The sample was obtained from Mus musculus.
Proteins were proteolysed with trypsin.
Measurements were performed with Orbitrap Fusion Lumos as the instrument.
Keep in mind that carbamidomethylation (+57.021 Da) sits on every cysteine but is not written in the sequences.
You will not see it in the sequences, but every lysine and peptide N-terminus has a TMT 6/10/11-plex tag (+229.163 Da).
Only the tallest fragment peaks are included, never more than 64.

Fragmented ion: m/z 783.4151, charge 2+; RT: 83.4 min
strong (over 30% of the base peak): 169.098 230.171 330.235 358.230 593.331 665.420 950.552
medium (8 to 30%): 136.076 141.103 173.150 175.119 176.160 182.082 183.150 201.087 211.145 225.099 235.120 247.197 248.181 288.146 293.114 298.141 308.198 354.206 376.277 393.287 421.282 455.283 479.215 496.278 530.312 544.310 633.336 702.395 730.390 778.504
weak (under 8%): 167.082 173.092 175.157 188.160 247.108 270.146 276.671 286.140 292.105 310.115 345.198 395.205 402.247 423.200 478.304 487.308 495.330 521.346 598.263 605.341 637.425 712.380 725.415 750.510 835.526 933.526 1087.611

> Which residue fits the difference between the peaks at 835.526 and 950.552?
A difference of 115.026 is observed; it matches aspartate (D), residue mass 115.027.

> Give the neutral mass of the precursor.
Neutral mass: 1564.816 Da; formula: (m/z − 1.00728) × 2.

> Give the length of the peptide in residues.
Residue count: 12.

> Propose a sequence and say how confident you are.
QPPLLGDHPAEY
Chance of being right: 0.99

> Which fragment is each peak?
182.082 (y1); 479.215 (y4); 358.230 (b1); 455.283 (b2); 665.420 (b4); 778.504 (b5); 835.526 (b6); 950.552 (b7); 1087.611 (b8); 544.310 (b8++); 293.114 (y2-H2O); 598.263 (y5-H2O); 933.526 (b7-NH3); 330.235 (a1); 637.425 (a4); 750.510 (a5); 286.140 (int. LGD); 298.141 (int. PAE); 308.198 (int. PPL); 310.115 (int. GDH); 421.282 (int. PPLL); 423.200 (int. LGDH); 478.304 (int. PPLLG); 496.278 (int. PLLGD); 593.331 (int. PPLLGD); 633.336 (int. PLLGDH); 136.076 (immonium Y); 230.171 (cleaved tag)

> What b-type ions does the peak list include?
b1, b2, b4, b5, b6, b7 and b8.